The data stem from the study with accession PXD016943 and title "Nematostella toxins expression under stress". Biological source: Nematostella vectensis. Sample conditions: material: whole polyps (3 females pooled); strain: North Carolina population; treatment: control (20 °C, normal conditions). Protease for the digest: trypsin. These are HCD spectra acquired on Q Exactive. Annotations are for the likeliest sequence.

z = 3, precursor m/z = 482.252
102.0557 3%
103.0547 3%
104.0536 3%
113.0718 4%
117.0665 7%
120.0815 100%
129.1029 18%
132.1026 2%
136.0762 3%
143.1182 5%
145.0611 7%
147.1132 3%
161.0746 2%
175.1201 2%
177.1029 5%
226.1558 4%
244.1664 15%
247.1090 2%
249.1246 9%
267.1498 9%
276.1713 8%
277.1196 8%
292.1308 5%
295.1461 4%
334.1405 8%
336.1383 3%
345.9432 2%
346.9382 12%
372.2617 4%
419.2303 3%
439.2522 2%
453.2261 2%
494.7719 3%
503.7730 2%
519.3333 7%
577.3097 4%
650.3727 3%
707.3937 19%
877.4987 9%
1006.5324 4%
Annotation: 102.06 [imm. E], 104.05 [imm. M], 117.07 [a2], 120.08 [imm. F], 129.10 [y1-H2O], 145.06 [b2], 147.11 [y1], 226.16 [y2-H2O], 244.17 [y2], 249.12 [int(FE-CO)], 267.15 [int(FF-CO)], 276.17 [int(FK)], 277.12 [int(FE)], 292.13 [b3], 295.15 [int(FF)], 334.14 [int(FEG)], 336.14 [int(GMF)], 372.26 [y3], 439.25 [y8++], 494.77 [y9-H2O++], 503.77 [y9++], 519.33 [y4], 577.31 [y10++], 650.37 [y5], 707.39 [y6], 877.50 [y8]
Assignment: SGFFEGIGMFKPK
Chance of being right: 99%
Elemental formula: C69H101N15O17S | Theoretical neutral mass: 1443.7221 Da | Matched intensity: 84% | Bonds covered: 10 of 12 | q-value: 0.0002 | Protein match: PB1 domain-containing protein (NEMVEDRAFT_v1g243127, A7S631) | Residues: 358-370 | Species: Nematostella vectensis | Order not shown by the fragments: S1-G2, G6-I7